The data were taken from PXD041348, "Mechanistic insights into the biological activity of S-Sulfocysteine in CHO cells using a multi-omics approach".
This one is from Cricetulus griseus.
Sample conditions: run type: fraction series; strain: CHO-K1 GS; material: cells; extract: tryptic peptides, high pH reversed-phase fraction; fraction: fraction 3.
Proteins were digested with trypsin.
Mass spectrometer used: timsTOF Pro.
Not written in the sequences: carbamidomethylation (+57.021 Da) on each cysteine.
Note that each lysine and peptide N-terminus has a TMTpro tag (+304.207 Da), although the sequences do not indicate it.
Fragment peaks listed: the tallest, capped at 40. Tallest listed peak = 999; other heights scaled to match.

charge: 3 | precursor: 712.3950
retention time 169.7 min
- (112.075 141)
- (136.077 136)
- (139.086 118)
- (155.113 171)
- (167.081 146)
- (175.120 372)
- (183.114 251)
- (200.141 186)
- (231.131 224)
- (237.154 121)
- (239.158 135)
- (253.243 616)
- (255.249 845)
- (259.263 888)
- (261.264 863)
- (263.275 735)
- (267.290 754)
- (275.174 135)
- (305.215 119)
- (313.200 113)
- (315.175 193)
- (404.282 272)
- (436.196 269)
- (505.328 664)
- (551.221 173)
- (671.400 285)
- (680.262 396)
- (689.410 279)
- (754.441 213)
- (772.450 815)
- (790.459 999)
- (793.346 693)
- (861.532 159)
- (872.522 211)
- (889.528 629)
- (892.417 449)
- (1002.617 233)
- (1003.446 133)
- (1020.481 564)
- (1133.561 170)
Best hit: VTPSTVLLQVLEDTCR
How sure: very strong
Modified residues: only the fixed ones | Formula: C86[13C]7H160N22[15N]2O30S | Theoretical neutral mass: 2134.1628 Da | Explained intensity: 52% | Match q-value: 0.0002 | Observed mass: 2134.163 Da
Annotated peaks: 175.120: y1, 305.215: whole tag, 404.282: b1, 436.196: y3, 505.328: b2, 551.221: y4, 671.400: b4-H2O, 680.262: y5, 689.410: b4, 772.450: b5-H2O, 790.459: b5, 793.346: y6, 861.532: a6, 889.528: b6, 892.417: y7, 1002.617: b7, 1003.446: y8-NH3, 1020.481: y8, 1133.561: y9